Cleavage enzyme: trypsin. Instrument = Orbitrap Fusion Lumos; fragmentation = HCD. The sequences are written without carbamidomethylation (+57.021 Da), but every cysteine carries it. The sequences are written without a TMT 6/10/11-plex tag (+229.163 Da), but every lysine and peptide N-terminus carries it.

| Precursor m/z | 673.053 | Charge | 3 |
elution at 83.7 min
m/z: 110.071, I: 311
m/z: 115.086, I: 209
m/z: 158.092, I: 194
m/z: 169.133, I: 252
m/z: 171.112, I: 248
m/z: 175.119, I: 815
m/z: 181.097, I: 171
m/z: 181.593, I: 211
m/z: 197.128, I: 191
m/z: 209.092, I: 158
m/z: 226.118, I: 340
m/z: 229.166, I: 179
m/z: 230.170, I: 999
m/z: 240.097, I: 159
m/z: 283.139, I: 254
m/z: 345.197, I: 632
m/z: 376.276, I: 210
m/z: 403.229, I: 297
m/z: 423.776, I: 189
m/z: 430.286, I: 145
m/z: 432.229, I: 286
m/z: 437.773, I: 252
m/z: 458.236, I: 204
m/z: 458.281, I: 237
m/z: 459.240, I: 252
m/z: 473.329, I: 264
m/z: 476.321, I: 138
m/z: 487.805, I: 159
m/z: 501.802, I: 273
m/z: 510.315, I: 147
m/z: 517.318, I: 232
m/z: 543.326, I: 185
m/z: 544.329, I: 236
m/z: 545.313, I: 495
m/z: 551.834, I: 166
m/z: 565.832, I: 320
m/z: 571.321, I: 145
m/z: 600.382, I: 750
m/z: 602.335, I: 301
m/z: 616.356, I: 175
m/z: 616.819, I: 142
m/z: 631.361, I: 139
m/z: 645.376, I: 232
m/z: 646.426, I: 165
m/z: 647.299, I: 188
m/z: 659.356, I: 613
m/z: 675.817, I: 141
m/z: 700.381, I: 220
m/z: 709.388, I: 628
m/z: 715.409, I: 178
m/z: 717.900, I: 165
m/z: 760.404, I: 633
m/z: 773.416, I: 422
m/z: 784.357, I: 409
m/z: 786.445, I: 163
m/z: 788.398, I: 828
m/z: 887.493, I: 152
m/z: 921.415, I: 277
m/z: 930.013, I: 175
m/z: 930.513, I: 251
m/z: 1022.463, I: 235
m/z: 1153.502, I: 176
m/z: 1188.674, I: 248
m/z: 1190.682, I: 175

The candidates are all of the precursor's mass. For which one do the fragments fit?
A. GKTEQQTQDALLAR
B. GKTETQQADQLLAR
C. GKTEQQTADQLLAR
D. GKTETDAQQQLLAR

C, i.e. GKTEQQTADQLLAR.

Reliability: 99%
Fragment ions:
cleaved tag: 230.17
y1: 175.12
y5: 600.38
b9++: 709.39
b10++: 773.42
b6++: 565.83
b5++: 501.80
b4++: 437.77
b9-H2O++: 700.38
y1-NH3: 158.09
y6: 715.41
b7++: 616.36
y7: 786.45
y8: 887.49
Likely also present: DLSGGEPQGAPTPVMTHHEDLDR (4+, m/z 672.83): y3 403.23, b2 458.28, b3 545.31, b4 602.34, y5 647.30, b5 659.36, y6 784.36, b6 788.40, y7 921.42, y8 1022.46, y9 1153.50